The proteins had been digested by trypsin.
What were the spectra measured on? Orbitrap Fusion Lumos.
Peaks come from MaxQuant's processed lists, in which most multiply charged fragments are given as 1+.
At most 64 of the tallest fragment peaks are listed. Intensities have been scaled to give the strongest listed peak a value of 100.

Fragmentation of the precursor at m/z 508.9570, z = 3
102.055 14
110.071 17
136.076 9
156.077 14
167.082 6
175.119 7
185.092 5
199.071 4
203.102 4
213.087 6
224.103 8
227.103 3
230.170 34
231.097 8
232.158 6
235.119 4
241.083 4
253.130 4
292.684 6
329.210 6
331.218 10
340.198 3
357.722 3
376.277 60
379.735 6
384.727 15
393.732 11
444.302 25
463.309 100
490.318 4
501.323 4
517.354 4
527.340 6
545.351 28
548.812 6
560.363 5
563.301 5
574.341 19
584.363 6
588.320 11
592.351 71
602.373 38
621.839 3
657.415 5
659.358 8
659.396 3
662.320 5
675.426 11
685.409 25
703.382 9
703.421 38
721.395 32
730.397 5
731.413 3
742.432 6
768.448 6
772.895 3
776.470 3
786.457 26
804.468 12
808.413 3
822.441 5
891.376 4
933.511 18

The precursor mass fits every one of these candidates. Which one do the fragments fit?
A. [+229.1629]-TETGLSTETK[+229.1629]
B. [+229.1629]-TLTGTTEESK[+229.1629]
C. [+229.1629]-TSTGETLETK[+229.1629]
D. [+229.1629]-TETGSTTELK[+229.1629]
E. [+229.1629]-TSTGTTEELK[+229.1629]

[+229.1629]-TLTGTTEESK[+229.1629], labeled B. Count the b and y ions that match: 3 for A, 13 for B, 2 for C, 2 for D and 2 for E.

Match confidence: very high
Fragment matches:
ion	m/z
imm E	102.055
TT-H2O internal	185.092
TT internal	203.102
TE-H2O internal	213.087
whole tag	230.170
TE internal	231.097
y2++	232.158
b1+	331.218
y1+	376.277
b2+	444.302
y2+	463.309
a3+	517.354
b3-H2O+	527.340
b3+	545.351
y3-H2O+	574.341
b4-H2O+	584.363
y3+	592.351
b4+	602.373
a5+	675.426
b5-H2O+	685.409
y4-H2O+	703.382
b5+	703.421
y4+	721.395
a6+	776.470
b6-H2O+	786.457
b6+	804.468
y5+	822.441
b7+	933.511